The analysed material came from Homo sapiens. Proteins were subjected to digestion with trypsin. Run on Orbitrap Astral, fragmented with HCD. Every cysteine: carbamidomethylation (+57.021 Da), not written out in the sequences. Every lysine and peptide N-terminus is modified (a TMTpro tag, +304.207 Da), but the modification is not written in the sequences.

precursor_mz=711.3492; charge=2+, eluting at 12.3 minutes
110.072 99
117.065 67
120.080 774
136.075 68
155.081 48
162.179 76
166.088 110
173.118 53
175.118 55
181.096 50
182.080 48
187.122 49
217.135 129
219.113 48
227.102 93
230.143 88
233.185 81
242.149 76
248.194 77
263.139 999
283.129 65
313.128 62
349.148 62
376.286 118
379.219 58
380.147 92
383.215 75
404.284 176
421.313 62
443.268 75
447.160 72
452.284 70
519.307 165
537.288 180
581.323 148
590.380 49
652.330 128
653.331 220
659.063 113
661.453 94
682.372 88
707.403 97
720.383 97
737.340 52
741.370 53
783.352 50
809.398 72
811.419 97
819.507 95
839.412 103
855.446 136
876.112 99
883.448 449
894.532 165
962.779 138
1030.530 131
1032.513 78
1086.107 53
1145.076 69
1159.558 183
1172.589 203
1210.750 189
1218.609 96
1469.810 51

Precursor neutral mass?
1420.684 Da [(m/z − 1.00728) × 2].

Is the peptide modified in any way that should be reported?
No modifications to list.

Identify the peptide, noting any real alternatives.
VDYSGGFEPF, very high

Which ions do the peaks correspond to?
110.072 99 ?
117.065 67 ?
120.080 774 imm. F
136.075 68 imm. Y
155.081 48 ?
162.179 76 ?
166.088 110 y1+
173.118 53 ?
175.118 55 ?
181.096 50 ?
182.080 48 ?
187.122 49 ?
217.135 129 ?
219.113 48 ?
227.102 93 internal EP
230.143 88 ?
233.185 81 ?
242.149 76 ?
248.194 77 ?
263.139 999 y2+
283.129 65 ?
313.128 62 ?
349.148 62 internal SGGF
376.286 118 a1+
379.219 58 ?
380.147 92 ?
383.215 75 ?
404.284 176 b1+
421.313 62 ?
443.268 75 ?
447.160 72 ?
452.284 70 ?
519.307 165 b2+
537.288 180 ?
581.323 148 ?
590.380 49 ?
652.330 128 ?
653.331 220 ?
659.063 113 ?
661.453 94 ?
682.372 88 b3+
707.403 97 ?
720.383 97 ?
737.340 52 ?
741.370 53 ?
783.352 50 ?
809.398 72 ?
811.419 97 ?
819.507 95 ?
839.412 103 ?
855.446 136 ?
876.112 99 ?
883.448 449 b6+
894.532 165 ?
962.779 138 ?
1030.530 131 b7+
1032.513 78 ?
1086.107 53 ?
1145.076 69 ?
1159.558 183 b8+
1172.589 203 ?
1210.750 189 ?
1218.609 96 ?
1469.810 51 ?

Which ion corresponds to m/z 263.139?
m/z 263.139, ion y2+, the last 2 residues (PF), charge 1+.

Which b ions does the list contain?
b1, b2, b3, b6, b7 and b8.